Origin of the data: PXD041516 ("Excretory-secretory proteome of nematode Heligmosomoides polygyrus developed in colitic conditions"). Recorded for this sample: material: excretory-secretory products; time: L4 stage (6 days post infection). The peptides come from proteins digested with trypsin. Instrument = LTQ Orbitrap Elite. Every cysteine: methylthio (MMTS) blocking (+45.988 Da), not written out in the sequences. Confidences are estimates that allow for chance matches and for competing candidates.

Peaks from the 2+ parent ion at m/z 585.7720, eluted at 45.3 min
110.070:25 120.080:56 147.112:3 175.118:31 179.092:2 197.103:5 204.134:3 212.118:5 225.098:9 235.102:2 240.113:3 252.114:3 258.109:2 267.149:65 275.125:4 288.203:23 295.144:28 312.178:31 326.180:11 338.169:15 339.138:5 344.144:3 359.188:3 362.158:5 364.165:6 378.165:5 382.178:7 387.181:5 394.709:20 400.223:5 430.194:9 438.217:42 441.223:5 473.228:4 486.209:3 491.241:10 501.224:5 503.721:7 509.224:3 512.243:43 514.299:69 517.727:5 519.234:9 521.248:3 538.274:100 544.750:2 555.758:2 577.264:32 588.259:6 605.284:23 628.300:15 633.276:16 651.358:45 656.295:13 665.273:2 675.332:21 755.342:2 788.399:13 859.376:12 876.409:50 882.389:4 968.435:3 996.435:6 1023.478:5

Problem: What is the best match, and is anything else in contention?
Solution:
* FFSNHPEHR (prob. 90%)

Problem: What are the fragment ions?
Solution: y4 538.274; a2 267.149; imm. F 120.080; y7 876.409; y8^2 512.243; prec-NH3^2 577.264; y1 175.118; y2 312.178; b2 295.144; imm. H 110.070; a5 605.284; y5 675.332; b5 633.276; y5^2 338.169; b7 859.376; b7^2 430.194; b3 382.178; b8 996.435; b3-H2O 364.165; int. HPEH 501.224; y8 1023.478; y3 441.223; y4-NH3 521.248; a8 968.435; int. FSNH 486.209

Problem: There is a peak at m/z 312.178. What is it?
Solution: You are looking at y2 at m/z 312.178, which corresponds to the last 2 residues (HR), charge 1+.